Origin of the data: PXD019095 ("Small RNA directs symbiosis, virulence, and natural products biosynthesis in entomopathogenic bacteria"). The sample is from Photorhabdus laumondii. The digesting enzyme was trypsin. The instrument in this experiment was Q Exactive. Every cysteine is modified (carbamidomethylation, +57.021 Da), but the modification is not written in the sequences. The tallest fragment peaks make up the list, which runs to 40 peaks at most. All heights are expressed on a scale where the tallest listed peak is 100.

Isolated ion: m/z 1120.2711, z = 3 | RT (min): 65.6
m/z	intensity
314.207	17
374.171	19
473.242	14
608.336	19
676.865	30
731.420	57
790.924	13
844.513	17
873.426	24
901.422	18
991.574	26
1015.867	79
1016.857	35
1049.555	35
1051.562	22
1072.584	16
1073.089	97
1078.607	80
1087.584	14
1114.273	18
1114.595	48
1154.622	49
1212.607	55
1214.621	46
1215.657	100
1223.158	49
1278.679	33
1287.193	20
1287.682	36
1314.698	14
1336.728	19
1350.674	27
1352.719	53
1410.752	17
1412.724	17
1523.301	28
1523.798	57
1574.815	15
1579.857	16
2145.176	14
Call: VLTPEFVQHYPNQIINIHHSFLPAFIGAR
ID confidence: 0.90
Modifications: none
Theoretical neutral mass: 3357.7775 Da
Share of listed intensity explained: 83%
From protein: Formyltetrahydrofolate deformylase (purU, A0A6L9JV61)
Location: 174-202
Order not shown by the fragments: V1-L2, P4-F6, P11-I15, N16-I17, P23-R29
Matched peaks:
- b3, 314.207
- PEF internal, 374.171
- PEFV internal, 473.242
- y11++, 608.336
- y12++, 676.865
- y7, 731.420
- y8, 844.513
- y9, 991.574
- y26+++, 1015.867
- y27+++, 1049.555
- b9, 1051.562
- b18++, 1072.584
- y19++, 1073.089
- y10, 1078.607
- parent-H2O+++, 1114.273
- parent-NH3+++, 1114.595
- y20++, 1154.622
- b10, 1214.621
- y11, 1215.657
- y21++, 1223.158
- y22-NH3++, 1278.679
- y22++, 1287.193
- y22++ isotope, 1287.682
- b22++, 1314.698
- y23++, 1336.728
- y12, 1352.719
- y26++, 1523.301
- y26++ isotope, 1523.798
- y14, 1579.857
- y19, 2145.176